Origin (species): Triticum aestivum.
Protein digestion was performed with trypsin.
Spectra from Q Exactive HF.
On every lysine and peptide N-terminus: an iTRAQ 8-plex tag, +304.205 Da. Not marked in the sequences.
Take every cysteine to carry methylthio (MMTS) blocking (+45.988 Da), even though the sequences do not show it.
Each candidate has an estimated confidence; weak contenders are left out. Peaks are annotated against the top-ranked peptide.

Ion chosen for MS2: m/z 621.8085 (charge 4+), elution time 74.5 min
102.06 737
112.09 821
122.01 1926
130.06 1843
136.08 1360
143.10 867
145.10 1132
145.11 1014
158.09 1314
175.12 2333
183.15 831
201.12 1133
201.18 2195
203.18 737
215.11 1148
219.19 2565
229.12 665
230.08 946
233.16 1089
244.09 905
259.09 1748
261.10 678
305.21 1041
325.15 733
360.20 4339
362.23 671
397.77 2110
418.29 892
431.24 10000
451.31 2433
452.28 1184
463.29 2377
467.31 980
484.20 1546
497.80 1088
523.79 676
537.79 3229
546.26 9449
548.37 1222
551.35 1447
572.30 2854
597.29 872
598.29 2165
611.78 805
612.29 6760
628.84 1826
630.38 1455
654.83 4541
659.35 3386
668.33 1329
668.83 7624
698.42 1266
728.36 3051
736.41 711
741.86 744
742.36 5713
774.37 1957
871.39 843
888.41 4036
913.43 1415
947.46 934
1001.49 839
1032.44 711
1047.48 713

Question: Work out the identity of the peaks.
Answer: Imm-R-NH3 (112.09) | y1-NH3 (158.09) | y1 (175.12) | int DL-CO (201.12) | y2-NH3 (215.11) | int DL (229.12) | int ND (230.08) | int DAG (244.09) | intact tag (305.21) | y4 (360.20) | b1 (362.23) | b2++ (397.77) | y5 (431.24) | b3++ (463.29) | b4++ (537.79) | y6 (546.26) | b5++ (612.29) | y7 (659.35) | b6++ (668.83) | b7++ (742.36) | y8 (774.37) | y9-NH3 (871.39) | y9 (888.41) | b10++ (913.43) | y10 (1001.49)

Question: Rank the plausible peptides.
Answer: {"GKMCCLFINDLDAGAGR": "99%"}

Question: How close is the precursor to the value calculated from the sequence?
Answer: Against the calculated m/z of 621.8092, the error is -1.1 ppm.

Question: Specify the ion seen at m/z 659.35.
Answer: The ion observed at m/z 659.35 is y7. It represents the last 7 residues (LDAGAGR), charge 1+.

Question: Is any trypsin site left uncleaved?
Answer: The sequence shows 1: after K2.